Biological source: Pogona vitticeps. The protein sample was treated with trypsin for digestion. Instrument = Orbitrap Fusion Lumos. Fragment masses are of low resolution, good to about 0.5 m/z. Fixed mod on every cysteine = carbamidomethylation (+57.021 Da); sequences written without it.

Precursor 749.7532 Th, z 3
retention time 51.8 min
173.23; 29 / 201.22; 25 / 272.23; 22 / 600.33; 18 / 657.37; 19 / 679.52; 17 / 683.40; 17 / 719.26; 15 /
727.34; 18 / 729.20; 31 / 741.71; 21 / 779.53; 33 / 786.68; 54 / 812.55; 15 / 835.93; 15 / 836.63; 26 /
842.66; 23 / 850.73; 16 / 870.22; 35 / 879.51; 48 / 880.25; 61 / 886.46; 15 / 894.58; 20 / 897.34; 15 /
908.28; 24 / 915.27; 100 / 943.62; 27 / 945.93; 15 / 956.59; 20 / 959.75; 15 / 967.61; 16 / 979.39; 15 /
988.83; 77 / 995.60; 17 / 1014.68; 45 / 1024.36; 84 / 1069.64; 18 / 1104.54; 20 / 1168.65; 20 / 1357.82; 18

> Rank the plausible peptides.
1) SLAFASVDVTNKATGKLIAQGR 0.99

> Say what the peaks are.
173.23: a2 | 201.22: b2 | 272.23: b3 | 657.37: y6 | 679.52: y13^2+ | 683.40: y20^3+ | 729.20: y14^2+ | 786.68: y15^2+ | 835.93: y16^2+ | 842.66: y8 | 879.51: y17^2+ | 915.27: y18^2+ | 943.62: y9 | 988.83: y19^2+ | 1014.68: y10 | 1024.36: y20^2+ | 1357.82: y13

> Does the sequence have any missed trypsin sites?
Missed cleavage count: 2; located after K12 and K16.

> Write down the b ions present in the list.
b2 and b3.